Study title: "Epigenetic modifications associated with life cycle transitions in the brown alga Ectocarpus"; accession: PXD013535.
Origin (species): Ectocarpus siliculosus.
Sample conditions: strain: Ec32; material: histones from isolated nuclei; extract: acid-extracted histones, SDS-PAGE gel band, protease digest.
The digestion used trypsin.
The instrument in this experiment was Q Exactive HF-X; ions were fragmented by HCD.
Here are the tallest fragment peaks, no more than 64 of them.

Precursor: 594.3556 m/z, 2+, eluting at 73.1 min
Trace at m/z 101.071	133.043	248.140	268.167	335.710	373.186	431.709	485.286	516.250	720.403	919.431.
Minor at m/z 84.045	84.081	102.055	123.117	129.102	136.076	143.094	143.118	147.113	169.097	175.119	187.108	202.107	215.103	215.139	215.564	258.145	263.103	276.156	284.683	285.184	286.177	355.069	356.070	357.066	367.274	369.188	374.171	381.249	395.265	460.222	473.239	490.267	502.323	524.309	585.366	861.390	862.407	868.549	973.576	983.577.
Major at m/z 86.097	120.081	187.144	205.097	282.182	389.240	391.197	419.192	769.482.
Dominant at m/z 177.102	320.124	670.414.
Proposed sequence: TLAFAVPVIEK
Posterior probability: 0.99
Competing matches: nothing close
Bonds covered: 6 of 10; From protein: RNA helicase (Esi_0048_0042, D7G2L3); Protein positions: 198-208; Species: Ectocarpus siliculosus
What each peak is: 120.081 -> imm F; 86.097 -> imm L/I; 187.144 -> a2; 389.240 -> y3; 129.102 -> y1-H2O; 215.139 -> b2; 585.366 -> y5; 147.113 -> y1; 84.081 -> imm K-NH3; 102.055 -> imm E; 276.156 -> y2; 84.045 -> imm E-H2O; 973.576 -> y9; 286.177 -> b3; 258.145 -> y2-H2O; 268.167 -> b3-H2O
Another precursor seems to contribute: GFDVVPAIIEK (2+), giving 205.097 -> b2; 320.124 -> b3; 419.192 -> b4; 502.323 -> y4; 670.414 -> y6; 769.482 -> y7; 868.549 -> y8; 983.577 -> y9